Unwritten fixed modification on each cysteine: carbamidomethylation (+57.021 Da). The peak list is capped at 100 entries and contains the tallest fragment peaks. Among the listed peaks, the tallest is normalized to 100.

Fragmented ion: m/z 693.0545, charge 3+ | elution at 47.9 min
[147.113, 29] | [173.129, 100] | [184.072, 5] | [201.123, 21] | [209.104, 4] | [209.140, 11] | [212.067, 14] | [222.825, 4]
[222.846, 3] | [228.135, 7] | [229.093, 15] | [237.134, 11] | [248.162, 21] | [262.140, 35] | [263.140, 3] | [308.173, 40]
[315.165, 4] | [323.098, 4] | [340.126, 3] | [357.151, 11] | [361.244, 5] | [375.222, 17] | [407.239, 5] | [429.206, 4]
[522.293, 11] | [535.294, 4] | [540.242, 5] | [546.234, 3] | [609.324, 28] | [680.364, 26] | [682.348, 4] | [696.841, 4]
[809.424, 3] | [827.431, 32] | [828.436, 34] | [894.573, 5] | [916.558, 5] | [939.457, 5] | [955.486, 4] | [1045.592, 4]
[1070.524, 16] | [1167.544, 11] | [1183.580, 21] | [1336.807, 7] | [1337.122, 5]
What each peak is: 147.113 -> y(1)+, 248.162 -> y(2)+, 308.173 -> b(3)+, 361.244 -> y(3)+, 407.239 -> b(4)+, 535.294 -> b(5)+, 809.424 -> b(15)++, 894.573 -> y(8)+, 1045.592 -> y(9)+, 1183.580 -> b(11)+
Suggested sequence: VAHVQVGNNLEHALLVLTK with a sodium ion in place of a proton (+21.982 Da); the site is not settled
Reliability: highly likely, 90%
From protein: Cyclic di-AMP receptor B (darB, O31698)
Position in protein: 24-42

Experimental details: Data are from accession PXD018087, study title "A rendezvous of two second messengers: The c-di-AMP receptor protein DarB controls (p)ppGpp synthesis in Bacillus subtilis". The sample was obtained from Bacillus subtilis subsp. subtilis str. 168. Sample details: strain: 168; material: affinity pull-down eluate; extract: SDS-PAGE gel band, in-gel trypsin digest. The digest was prepared with trypsin. Fragmentation was done with HCD.